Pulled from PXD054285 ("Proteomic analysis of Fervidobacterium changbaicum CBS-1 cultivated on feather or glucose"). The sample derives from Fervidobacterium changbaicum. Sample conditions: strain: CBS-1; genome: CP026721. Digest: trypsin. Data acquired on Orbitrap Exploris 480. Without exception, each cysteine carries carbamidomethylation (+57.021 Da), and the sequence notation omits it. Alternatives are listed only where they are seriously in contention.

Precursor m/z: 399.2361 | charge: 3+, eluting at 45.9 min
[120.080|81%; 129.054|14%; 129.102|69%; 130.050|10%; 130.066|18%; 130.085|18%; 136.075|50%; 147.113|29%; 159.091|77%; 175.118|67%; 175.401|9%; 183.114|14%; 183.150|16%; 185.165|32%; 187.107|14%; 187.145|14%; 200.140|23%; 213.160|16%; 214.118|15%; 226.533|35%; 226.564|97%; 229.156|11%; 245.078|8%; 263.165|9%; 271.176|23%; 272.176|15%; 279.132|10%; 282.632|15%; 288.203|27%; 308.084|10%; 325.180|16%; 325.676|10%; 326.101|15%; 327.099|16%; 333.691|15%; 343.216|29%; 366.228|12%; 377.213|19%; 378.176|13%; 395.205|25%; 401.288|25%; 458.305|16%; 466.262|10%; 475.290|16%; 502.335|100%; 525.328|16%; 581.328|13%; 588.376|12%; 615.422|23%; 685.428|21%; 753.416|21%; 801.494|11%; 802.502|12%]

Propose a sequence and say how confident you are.
* KEHWITLIR 99%

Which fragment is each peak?
175.118: y1 | 288.203: y2 | 401.288: y3 | 502.335: y4 | 615.422: y5 | 801.494: y6 | 395.205: b3 | 271.176: y2-NH3 | 378.176: b3-NH3 | 282.632: b4-NH3++ | 159.091: imm. W